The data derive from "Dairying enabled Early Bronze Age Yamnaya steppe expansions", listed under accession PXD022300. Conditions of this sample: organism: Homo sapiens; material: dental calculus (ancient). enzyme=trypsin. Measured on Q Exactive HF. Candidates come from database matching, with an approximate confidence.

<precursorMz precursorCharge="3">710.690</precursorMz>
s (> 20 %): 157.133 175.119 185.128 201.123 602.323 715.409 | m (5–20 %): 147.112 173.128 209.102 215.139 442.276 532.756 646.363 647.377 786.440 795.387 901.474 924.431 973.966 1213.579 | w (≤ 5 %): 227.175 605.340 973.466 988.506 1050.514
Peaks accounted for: 157.13 a(2), 175.12 y(1), 185.13 b(2), 602.32 y(5), 715.41 y(6), 786.44 y(7), 901.47 y(8), 973.47 y(17)^2, 988.51 y(9)
Call: AIVEEHGKDYSDAIGEIQR
Confidence in the match: 90%
Modified residues: none | Chemical formula: C91H144N26O33 | Bonds covered: 7 of 18 | Order taken from the database: A1-I2, V3-Y10, G15-Q18